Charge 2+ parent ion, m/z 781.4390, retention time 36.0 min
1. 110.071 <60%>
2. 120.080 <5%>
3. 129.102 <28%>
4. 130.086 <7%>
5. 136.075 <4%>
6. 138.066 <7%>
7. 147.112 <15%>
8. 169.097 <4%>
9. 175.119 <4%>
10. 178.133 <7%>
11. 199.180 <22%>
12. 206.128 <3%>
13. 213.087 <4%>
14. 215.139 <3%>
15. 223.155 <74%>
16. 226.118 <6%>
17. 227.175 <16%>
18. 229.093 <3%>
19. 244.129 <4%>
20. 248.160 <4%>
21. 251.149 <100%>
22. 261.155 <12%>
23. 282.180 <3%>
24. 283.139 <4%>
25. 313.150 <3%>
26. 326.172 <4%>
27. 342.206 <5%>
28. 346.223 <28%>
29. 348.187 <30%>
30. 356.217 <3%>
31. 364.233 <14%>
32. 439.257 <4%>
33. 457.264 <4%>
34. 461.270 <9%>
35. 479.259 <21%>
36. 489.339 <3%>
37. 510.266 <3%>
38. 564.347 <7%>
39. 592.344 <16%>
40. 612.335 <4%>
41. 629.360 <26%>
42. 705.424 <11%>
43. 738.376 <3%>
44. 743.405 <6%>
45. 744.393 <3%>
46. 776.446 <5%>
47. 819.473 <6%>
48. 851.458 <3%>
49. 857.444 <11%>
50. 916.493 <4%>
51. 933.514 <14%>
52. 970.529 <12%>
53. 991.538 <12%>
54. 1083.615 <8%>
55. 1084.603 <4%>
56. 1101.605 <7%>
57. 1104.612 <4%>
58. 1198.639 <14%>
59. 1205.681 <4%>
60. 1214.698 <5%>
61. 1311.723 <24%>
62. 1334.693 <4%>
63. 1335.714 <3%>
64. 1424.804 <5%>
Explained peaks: y1-H2O = 129.102, y1-NH3 = 130.086, y1 = 147.112, a2 = 199.180, b2 = 227.175, y2 = 248.160, b3 = 356.217, b4-H2O = 439.257, b4 = 457.264, y4 = 489.339, y7 = 776.446, y9 = 991.538, y10 = 1104.612, y11 = 1205.681
Call: LLETLSQATDKLTK via the M+1 peak
Certainty: 0.90
Lower-ranked matches: none
Mods: none
Chemical formula: C68H121N17O24
Calculated monoisotopic mass: 1559.8770 Da
Explained intensity: 17%
Measured neutral mass: 1560.863 Da (M+1 peak)

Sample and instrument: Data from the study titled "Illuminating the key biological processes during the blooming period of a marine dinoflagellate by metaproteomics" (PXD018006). The sample material stems from Prorocentrum donghaiense. Proteins were digested with trypsin. The peptide ions were fragmented by HCD; the mass spectrometer was Q Exactive HF.